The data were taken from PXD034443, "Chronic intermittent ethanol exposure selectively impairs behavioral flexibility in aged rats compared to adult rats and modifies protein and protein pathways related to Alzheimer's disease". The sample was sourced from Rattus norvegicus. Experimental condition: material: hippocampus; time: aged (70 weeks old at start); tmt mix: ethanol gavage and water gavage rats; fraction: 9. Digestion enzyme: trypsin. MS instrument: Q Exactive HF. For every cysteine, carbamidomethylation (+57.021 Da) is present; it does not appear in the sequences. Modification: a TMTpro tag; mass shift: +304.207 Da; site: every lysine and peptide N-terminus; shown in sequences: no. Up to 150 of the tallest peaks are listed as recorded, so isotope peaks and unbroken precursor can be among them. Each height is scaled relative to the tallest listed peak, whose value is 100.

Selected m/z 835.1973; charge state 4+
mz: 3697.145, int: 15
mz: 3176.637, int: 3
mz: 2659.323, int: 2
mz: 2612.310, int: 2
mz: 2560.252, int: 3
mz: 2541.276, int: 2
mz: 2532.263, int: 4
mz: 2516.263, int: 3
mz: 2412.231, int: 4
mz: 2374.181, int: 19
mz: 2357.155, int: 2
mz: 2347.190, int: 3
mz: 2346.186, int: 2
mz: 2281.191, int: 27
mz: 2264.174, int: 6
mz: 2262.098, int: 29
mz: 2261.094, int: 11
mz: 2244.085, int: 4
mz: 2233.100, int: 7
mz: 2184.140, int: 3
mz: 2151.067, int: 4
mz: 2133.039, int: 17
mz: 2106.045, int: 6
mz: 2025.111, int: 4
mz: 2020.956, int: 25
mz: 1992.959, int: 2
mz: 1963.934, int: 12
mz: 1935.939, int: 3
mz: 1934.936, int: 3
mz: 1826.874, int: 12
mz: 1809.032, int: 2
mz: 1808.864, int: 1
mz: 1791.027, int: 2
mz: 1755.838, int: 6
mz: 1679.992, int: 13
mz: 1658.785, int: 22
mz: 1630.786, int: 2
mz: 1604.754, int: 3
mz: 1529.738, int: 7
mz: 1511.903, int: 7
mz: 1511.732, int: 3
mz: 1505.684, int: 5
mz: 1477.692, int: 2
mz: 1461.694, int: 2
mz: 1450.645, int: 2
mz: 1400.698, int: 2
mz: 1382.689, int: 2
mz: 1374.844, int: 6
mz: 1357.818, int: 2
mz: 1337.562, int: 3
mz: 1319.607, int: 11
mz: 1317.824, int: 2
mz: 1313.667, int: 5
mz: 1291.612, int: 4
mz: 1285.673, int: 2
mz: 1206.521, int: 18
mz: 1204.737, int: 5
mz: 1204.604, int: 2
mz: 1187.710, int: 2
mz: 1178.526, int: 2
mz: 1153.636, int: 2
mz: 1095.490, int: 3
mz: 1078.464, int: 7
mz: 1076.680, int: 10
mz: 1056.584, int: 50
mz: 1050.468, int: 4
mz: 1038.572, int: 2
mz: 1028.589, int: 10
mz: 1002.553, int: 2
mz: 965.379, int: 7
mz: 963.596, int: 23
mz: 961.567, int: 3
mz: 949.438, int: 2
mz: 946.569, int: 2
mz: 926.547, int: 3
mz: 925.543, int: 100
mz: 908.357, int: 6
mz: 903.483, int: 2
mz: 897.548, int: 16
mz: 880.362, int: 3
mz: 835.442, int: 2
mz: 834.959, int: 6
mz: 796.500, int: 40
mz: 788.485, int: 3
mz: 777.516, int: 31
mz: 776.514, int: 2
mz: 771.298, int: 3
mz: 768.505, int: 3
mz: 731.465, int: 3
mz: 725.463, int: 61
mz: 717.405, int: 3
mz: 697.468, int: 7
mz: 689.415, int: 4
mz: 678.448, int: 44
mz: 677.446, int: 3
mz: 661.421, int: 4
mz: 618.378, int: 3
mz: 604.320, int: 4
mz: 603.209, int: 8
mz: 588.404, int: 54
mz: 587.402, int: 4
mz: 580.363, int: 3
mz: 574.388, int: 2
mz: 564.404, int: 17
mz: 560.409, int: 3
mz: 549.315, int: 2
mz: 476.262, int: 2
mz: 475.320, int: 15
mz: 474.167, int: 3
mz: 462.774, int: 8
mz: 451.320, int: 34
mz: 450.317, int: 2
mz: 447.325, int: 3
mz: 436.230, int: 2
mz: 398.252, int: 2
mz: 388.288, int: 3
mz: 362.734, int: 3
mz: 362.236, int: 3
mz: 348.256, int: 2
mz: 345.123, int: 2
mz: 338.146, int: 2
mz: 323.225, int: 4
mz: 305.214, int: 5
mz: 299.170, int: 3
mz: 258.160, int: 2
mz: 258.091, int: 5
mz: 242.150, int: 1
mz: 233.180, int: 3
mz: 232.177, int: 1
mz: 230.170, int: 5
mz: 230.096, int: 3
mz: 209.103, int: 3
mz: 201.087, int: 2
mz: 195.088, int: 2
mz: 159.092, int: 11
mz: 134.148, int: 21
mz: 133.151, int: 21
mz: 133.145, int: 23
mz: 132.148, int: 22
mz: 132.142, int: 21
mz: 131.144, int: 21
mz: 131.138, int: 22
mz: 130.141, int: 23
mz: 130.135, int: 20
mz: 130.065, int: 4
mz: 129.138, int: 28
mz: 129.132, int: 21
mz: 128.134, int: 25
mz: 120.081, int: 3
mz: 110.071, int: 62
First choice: GILHAEMPCSEEPAHGLQLWVNLK
Est. probability: 99%
Could also be: none close
PTMs: only the fixed ones | Molecular formula: C137[13C]14H239N35[15N]4O41S2 | Calculated mass: 3336.7608 Da | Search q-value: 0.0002 | Source protein: Pirin (Pir, Q5M827) | Protein's organism: Rattus norvegicus | Measured neutral mass: 3336.760 Da
Peak labels: H immonium at 110.071; reporter ion at 128.134; reporter ion at 129.132; reporter ion at 129.138; reporter ion at 130.135; reporter ion at 130.141; reporter ion at 131.138; reporter ion at 131.144; reporter ion at 132.142; reporter ion at 132.148; reporter ion at 133.145; reporter ion at 133.151; reporter ion at 134.148; W immonium at 159.092; internal-HG at 195.088; internal-AE at 201.087; internal-HA at 209.103; internal-PC-CO at 230.096; internal-LQ at 242.150; internal-PC at 258.091; internal-GLQ at 299.170; intact tag at 305.214; internal-HAE at 338.146; internal-PCS at 345.123; b1 at 362.236; internal-HGLQ at 436.230; a2 at 447.325; y1 at 451.320; internal-PCSE at 474.167; b2 at 475.320; internal-PAHGL at 476.262; a3 at 560.409; y2 at 564.404; b3 at 588.404; internal-PCSEE at 603.209; internal-PAHGLQ at 604.320; y3-NH3 at 661.421; y3 at 678.448; a4 at 697.468; b4 at 725.463; a5 at 768.505; y4 at 777.516; b5 at 796.500; a6 at 897.548; b6 at 925.543; b6 isotope at 926.547; y5-NH3 at 946.569; y5 at 963.596; a7 at 1028.589; b7-H2O at 1038.572; b7 at 1056.584; y6 at 1076.680; b8 at 1153.636; y7-NH3 at 1187.710; y7 at 1204.737; a9 at 1285.673; b9 at 1313.667; y8 at 1317.824; y9-NH3 at 1357.818; y9 at 1374.844; b10-H2O at 1382.689; b10 at 1400.698; b11-H2O at 1511.732; y10 at 1511.903; b11 at 1529.738; a12 at 1630.786; b12 at 1658.785; y12 at 1679.992; b13 at 1755.838; y13-H2O at 1791.027; b14-H2O at 1808.864; y13 at 1809.032; b14 at 1826.874; a15 at 1935.939; b15 at 1963.934; a16 at 1992.959; b16 at 2020.956; y15 at 2025.111; b18-H2O at 2244.085; b18 at 2262.098; y17-H2O at 2264.174; b19-H2O at 2357.155